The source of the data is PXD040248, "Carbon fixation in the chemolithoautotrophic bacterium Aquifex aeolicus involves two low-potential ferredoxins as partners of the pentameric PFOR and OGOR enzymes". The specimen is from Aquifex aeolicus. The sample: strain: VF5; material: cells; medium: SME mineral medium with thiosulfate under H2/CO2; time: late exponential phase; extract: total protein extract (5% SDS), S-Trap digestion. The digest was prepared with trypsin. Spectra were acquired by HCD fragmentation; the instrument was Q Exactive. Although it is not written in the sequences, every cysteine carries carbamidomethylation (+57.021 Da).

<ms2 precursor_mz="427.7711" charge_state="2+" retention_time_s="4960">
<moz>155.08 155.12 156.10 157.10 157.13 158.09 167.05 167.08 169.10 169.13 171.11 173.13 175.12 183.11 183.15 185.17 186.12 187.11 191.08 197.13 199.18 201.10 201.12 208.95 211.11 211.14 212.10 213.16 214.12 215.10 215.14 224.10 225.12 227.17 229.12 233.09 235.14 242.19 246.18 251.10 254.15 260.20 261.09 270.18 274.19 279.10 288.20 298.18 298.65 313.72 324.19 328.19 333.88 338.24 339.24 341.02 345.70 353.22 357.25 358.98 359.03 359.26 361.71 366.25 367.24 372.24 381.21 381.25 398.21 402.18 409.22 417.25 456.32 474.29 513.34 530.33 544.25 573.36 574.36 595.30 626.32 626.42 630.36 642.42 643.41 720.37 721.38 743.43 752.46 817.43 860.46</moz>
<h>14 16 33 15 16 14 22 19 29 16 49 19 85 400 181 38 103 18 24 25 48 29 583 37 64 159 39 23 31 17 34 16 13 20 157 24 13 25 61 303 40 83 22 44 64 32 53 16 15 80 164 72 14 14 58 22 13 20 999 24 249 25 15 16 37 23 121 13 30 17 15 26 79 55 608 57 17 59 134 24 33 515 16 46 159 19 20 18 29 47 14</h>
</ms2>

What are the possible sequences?
EVLGVPIK (prob. 0.99)

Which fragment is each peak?
157.10 int. GV | 169.13 int. VP-CO | 171.11 int. LG | 183.15 int. PI-CO | 185.17 int. VL-CO | 197.13 int. VP | 201.12 a2 | 211.11 b2-H2O | 211.14 int. PI | 213.16 int. VL | 229.12 b2 | 242.19 y2-H2O | 254.15 int. GVP | 260.20 y2 | 270.18 int. VLG | 313.72 y6 2+ | 324.19 b3-H2O | 339.24 y3-H2O | 357.25 y3 | 367.24 int. LGVP | 381.21 b4-H2O | 456.32 y4 | 513.34 y5 | 626.42 y6

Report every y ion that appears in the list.
y2, y3, y4, y5 and y6.

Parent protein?
Signal recognition particle protein (ffh, O67615), residues 258 to 265.